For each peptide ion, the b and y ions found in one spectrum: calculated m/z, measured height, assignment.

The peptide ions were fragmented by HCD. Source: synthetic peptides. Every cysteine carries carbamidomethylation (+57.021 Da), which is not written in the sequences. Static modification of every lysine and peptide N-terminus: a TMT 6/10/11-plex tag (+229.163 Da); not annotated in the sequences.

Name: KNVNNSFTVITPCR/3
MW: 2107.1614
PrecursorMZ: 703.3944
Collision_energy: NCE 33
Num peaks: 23
175.119 6 y1
294.218 4 b1++
351.239 3 b2++
400.773 4 b3++
432.202 4 y3
457.795 6 b4++
514.816 9 b5++
533.250 5 y4
558.332 12 b6++
587.428 1 b1
631.867 8 b7++
646.334 7 y5
682.390 100 b8++
731.925 7 b9++
745.403 4 y6
788.467 3 b10++
838.990 2 b11++
846.450 6 y7
967.532 2 b13++
993.519 2 y8
1080.551 2 y9
1194.594 1 y10
1308.636 1 y11

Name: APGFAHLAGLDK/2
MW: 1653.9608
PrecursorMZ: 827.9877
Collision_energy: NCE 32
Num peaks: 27
301.207 80 b1
376.276 100 y1
398.260 2 b2
405.727 3 b6++
455.282 6 b3
491.303 17 y2
491.798 8 y7++
497.787 2 b8++
526.298 4 b9++
602.350 19 b4
604.387 6 y3
629.361 2 y10++
640.353 2 b11++
661.408 36 y4
673.387 21 b5
677.888 91 y11++
732.445 55 y5
810.446 34 b6
845.529 36 y6
923.530 19 b7
982.588 28 y7
994.567 14 b8
1051.589 5 b9
1164.673 11 b10
1257.715 4 y10
1279.700 31 b11
1354.768 58 y11

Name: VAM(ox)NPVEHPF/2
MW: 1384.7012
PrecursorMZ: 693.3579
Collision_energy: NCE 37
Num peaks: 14
166.086 2 y1
263.139 92 y2
329.239 16 b1
400.198 10 y3
400.276 14 b2
529.241 4 y4
547.311 15 b3
562.292 6 b8++
661.354 100 b4
725.362 3 y6
758.407 7 b5
857.475 20 b6
986.518 48 b7
1123.577 5 b8

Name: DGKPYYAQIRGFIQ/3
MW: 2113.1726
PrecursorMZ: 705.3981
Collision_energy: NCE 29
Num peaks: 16
147.076 18 y1
260.160 5 y2
345.197 100 b1
380.242 15 b3++
510.300 10 b5++
591.832 11 b6++
627.350 6 b7++
691.379 17 b8++
733.436 3 y6
747.922 6 b9++
861.494 5 y7
885.499 94 y13++
932.531 7 y8
984.559 8 b13++
1095.595 4 y9
1355.711 4 y11

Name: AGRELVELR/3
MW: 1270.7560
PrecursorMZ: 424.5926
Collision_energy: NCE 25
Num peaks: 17
175.119 25 y1
257.669 21 b3++
258.661 3 y4++
288.203 96 y2
301.207 1 b1
322.190 10 b4++
358.229 2 b2
378.732 5 b5++
417.246 9 y3
428.266 8 b6++
486.285 1 y8++
492.787 100 b7++
516.314 10 y4
549.329 14 b8++
629.398 6 y5
758.441 4 y6
984.568 1 b7

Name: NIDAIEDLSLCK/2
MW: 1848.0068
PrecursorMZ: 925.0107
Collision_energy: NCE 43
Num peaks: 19
344.213 80 b1
376.276 27 y1
457.297 19 b2
536.306 31 y2
572.324 100 b3
643.361 43 b4
649.390 12 y3
736.422 14 y4
756.445 13 b5
849.507 13 y5
885.488 8 b6
964.534 5 y6
1000.515 24 b7
1093.576 5 y7
1113.599 5 b8
1200.631 4 b9
1206.660 1 y8
1277.697 3 y9
1392.724 2 y10

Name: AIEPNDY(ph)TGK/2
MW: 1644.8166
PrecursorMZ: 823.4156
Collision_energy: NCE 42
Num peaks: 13
301.207 100 b1
376.276 24 y1
414.291 50 b2
433.297 26 y2
534.345 17 y3
543.334 57 b3
552.252 1 y7++
640.387 1 b4
754.430 3 b5
777.375 13 y4
869.457 13 b6
892.401 5 y5
1103.497 13 y7

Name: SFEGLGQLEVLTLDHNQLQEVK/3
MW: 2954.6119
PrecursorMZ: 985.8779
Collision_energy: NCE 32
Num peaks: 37
317.202 12 b1
376.276 100 y1
475.344 50 y2
593.313 38 b3
604.387 50 y3
612.849 88 y8++
650.335 25 b4
670.362 25 y9++
726.904 12 y10++
732.445 88 y4
763.419 50 b5
777.428 25 y11++
820.440 12 b6
833.970 25 y12++
845.529 75 y5
883.504 25 y13++
935.001 38 b15++
948.499 88 b7
973.588 50 y6
992.023 50 b16++
1056.052 62 b17++
1061.583 25 b8
1087.631 88 y7
1112.594 25 b18++
1176.624 12 b19++
1182.160 12 y19++
1190.625 75 b9
1224.690 38 y8
1241.145 25 b20++
1289.694 50 b10
1290.679 50 b21++
1339.717 50 y9
1402.778 38 b11
1452.801 12 y10
1503.826 12 b12
1553.849 25 y11
1731.937 38 b14

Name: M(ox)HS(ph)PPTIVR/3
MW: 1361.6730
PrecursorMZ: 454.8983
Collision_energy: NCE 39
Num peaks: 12
175.119 31 y1
257.636 6 b2++
274.187 5 y2
293.190 9 y5++
341.135 1 b3++
341.716 9 y6++
377.206 9 b1
387.271 12 y3
488.319 32 y4
514.265 3 b2
585.372 100 y5
682.425 13 y6

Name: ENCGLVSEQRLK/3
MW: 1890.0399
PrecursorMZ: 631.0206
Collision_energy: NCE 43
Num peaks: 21
323.234 4 y3++
359.213 43 b1
376.276 100 y1
387.263 47 y4++
473.256 25 b2
489.360 56 y2
495.301 3 y6++
544.835 5 y7++
601.377 4 y8++
629.888 5 y9++
633.286 18 b3
690.308 87 b4
701.851 5 b10++
709.903 4 y10++
766.924 7 y11++
773.519 9 y4
803.392 51 b5
902.460 14 b6
1088.662 7 y7
1118.535 4 b8
1258.768 7 y9

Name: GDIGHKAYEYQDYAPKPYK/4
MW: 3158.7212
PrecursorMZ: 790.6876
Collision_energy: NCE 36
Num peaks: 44
287.192 3 b1
376.276 24 y1
379.898 2 b7+++
402.219 30 b2
434.252 2 b8+++
477.266 2 b9+++
497.328 3 y4++
515.303 6 b3
531.621 3 b10+++
533.824 27 b6++
539.339 5 y2
545.855 100 y5++
569.343 18 b7++
572.324 9 b4
581.373 26 y6++
612.649 21 b12+++
636.392 74 y3
650.874 16 b8++
662.905 64 y7++
667.004 4 b13+++
690.683 2 b14+++
709.383 8 b5
715.396 35 b9++
720.419 9 y8++
784.448 11 y9++
796.927 13 b10++
817.789 7 y14+++
842.120 24 b16+++
860.957 13 b11++
863.475 4 y15+++
865.980 14 y10++
882.483 7 y16+++
918.470 85 b12++
920.177 14 y17+++
930.501 7 y11++
958.520 5 y18+++
993.650 4 y4
1000.002 24 b13++
1012.032 6 y12++
1035.520 34 b14++
1047.551 10 y13++
1090.703 30 y5
1161.740 15 y6
1262.676 3 b16++